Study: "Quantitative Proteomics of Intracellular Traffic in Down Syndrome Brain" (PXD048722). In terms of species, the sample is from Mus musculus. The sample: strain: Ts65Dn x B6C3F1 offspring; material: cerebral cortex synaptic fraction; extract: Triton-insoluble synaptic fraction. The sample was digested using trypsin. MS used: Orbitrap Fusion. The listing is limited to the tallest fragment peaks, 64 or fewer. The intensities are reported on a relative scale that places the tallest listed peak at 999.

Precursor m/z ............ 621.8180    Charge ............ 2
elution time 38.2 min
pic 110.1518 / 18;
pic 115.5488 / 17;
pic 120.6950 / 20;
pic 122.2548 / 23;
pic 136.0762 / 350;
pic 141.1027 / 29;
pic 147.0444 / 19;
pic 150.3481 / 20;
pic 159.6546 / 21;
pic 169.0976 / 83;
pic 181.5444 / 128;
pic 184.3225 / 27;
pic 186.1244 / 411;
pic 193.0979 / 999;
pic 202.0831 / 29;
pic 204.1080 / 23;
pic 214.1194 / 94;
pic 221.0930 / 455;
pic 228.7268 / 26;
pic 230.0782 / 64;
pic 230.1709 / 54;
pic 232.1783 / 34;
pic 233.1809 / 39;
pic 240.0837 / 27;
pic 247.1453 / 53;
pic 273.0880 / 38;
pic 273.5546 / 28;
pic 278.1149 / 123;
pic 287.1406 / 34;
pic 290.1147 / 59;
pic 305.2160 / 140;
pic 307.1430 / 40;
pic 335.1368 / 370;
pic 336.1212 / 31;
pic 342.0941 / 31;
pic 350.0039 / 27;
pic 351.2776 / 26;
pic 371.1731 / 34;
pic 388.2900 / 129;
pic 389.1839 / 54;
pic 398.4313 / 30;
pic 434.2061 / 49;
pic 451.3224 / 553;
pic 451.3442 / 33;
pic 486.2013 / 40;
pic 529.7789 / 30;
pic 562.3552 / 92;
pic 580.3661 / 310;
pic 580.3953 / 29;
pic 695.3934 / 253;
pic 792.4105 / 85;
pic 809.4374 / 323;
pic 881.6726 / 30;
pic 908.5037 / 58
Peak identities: 451.3224 y1 +K[TMTpro], 580.3661 y2 +E, 695.3934 y3 +D, 809.4374 y4 +N, 908.5037 y5 +V, 221.0930 b2 +GY, 335.1368 b3 +N, 434.2061 b4 +V, 562.3552 y2-18, 792.4105 y4-17, 193.0979 a2, 307.1430 a3, 186.1244 internal NV-28, 202.0831 internal ND-28, 214.1194 internal NV, 230.0782 internal ND, 278.1149 internal YN, 136.0762 Imm-Y, 305.2160 whole tag
Call: GYNVNDEK[TMTpro]
Estimated confidence: secure
Close rivals: n/a
Formula: C47[13C]7H84N12[15N]2O19
Calculated mass: 1241.6213 Da
Error: +0.1 ppm
Bonds covered: 6 of 7
Protein: Brain acid soluble protein 1 (Basp1, Q91XV3)
Measured neutral mass: 1241.621 Da